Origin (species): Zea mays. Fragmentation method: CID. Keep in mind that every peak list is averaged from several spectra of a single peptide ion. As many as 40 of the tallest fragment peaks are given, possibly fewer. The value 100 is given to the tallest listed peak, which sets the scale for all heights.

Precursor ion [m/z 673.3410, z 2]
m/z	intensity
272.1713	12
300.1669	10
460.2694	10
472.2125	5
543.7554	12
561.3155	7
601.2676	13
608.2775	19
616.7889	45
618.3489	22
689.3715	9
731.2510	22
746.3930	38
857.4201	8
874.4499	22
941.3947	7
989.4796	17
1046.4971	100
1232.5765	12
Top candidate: IWGDQGQTALEK (confidence 99%)
Modifications: none; Formula: C59H92N16O20; Order taken from the database: A9-K12
Peak assignments: 272.1713 [a_2], 300.1669 [b_2], 460.2694 [y_4], 472.2125 [b_4], 561.3155 [y_5], 608.2775 [y_11-NH3^2], 616.7889 [y_11^2], 689.3715 [y_6], 746.3930 [y_7], 857.4201 [y_8-NH3], 874.4499 [y_8], 989.4796 [y_9], 1046.4971 [y_10], 1232.5765 [y_11]